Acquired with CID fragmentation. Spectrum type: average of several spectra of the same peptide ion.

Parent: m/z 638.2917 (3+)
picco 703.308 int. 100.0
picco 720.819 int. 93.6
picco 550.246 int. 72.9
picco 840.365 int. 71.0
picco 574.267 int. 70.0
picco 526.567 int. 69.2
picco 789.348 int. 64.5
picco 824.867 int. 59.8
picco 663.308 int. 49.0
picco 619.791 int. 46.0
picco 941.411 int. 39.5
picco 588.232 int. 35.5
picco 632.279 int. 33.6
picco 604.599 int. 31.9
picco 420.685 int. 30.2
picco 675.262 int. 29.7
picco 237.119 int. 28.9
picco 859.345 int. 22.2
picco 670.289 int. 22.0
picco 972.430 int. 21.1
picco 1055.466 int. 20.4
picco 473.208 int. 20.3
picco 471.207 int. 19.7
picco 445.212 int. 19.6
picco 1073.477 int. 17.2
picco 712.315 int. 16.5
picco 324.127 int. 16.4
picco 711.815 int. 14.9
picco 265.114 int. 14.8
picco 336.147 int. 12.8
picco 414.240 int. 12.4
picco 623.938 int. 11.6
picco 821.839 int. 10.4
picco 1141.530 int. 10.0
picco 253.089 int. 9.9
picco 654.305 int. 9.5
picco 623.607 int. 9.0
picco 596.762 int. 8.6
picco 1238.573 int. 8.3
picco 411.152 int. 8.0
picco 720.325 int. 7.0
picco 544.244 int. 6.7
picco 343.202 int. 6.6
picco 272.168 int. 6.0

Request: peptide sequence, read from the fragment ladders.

Precursor m/z 638.2917, charge 3+, neutral mass 1911.853 Da.

Here is the y series, read from the C-terminus and starting from water plus a proton (19.018):
y2 272.168: +253.150 = a gap consistent with P + R
y3 343.202: +71.034 = A
y4 414.240: +71.038 = A
y? 574.267: +160.027 = a gap consistent with C + G
y? 703.308: +129.041 = E
y? 840.365: +137.057 = H
y? 941.411: +101.046 = T
y? 1141.530: +200.119 = a gap consistent with L/I + S, or T + V
y? 1238.573: +97.043 = P
MH+ - last y ion: 674.29 = a gap, not read here

Here is the b series, read from the N-terminus and starting from a proton (1.007):
b2 265.114: +264.107 = a gap consistent with T + Y
b3 336.147: +71.033 = A
b4 473.208: +137.061 = H
b5 588.232: +115.024 = D
b6 675.262: +87.030 = S
b8 859.345: +184.083 = a gap consistent with P + S
b9 972.430: +113.085 = L/I
b10 1073.477: +101.047 = T

Joining the ladders at b 859.345 and y 1141.530: 87.01 = S

Result: <gap 264.107>AHDSPSLTHE<gap 160.027>AA<gap 253.150>, incomplete where a mass is shown. L stands for leucine or isoleucine, which have the same mass.

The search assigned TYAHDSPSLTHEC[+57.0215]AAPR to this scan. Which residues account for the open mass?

264.107 = TY (calculated 264.111)
160.027 = C[+57.0215] (calculated 160.031)
253.150 = PR (calculated 253.154)
Total: 1911.853 Da calculated, 1911.853 Da from the precursor.

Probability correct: 0.99
Fragment annotation:
237.119	a2
253.089	int(HD)
265.114	b2
272.168	y2
324.127	int(AHD)
336.147	b3
343.202	y3
411.152	int(AHDS)
414.240	y4
420.685	y7²⁺
445.212	a4
471.207	y8²⁺
473.208	b4
526.567	y14³⁺
550.246	y15³⁺
574.267	y5
588.232	b5
596.762	b11-H2O²⁺
604.599	y16³⁺
619.791	y11²⁺
632.279	prec-H2O³⁺
654.305	y12-H2O²⁺
663.308	y12²⁺
670.289	b12²⁺
675.262	b6
703.308	y6
711.815	y13-H2O²⁺
712.315	y13-H2O²⁺ 13C
720.819	y13²⁺
789.348	y14²⁺
824.867	y15²⁺
840.365	y7
859.345	b8
941.411	y8
972.430	b9
1055.466	b10-H2O
1073.477	b10
1141.530	y10
1238.573	y11